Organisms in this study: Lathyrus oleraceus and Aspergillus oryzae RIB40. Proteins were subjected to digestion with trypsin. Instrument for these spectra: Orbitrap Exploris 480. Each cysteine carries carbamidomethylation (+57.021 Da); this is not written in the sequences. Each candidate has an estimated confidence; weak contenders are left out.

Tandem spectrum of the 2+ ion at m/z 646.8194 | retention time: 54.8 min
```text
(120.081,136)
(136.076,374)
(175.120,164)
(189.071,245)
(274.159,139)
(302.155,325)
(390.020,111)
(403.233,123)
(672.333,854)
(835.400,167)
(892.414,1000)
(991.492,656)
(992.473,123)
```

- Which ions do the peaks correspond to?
  175.120 y1 +R, 403.233 y3 +LD, 672.333 y6 +PGD, 835.400 y7 +Y, 892.414 y8 +G, 991.492 y9 +V, 189.071 b2 +MG, 302.155 b3 +I, 274.159 a3, 136.076 imm(Y)

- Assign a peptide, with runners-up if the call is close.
  MGIVGYPGDLDR (firm)